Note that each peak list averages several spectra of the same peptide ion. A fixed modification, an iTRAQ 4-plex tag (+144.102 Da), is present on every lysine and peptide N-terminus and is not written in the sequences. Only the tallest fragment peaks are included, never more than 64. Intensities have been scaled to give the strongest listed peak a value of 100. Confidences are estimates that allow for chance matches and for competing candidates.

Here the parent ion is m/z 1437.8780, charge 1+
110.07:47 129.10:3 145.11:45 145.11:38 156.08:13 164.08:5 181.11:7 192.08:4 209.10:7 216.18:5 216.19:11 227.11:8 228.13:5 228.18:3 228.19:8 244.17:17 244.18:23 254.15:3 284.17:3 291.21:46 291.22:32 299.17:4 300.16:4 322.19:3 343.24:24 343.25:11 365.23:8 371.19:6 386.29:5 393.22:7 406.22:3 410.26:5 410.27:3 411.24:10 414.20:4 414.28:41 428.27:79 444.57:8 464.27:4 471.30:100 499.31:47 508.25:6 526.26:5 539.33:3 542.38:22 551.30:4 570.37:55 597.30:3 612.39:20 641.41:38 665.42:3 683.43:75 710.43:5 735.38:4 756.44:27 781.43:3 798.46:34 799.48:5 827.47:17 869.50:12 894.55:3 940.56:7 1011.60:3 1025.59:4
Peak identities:
immonium H 110.07
intact tag 145.11
internal AH-CO 181.11
internal AH 209.10
a1 216.19
internal VAG 228.13
b1 244.17
y1 291.21
internal NAL 299.17
internal LAH 322.19
b2 343.24
a3 386.29
internal ALAH 393.22
y2-H2O 410.26
b3 414.28
y2 428.27
b4 471.30
y3 499.31
a5 542.38
b5 570.37
y4 612.39
b6 641.41
y5 683.43
Assignment: VVAGVANALAHK - 0.99
Theoretical neutral mass: 1436.8707 Da | Share of listed intensity explained: 67% | Bonds covered: 11 of 11

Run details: Derived from Plasmodium falciparum. The fragments were produced by HCD.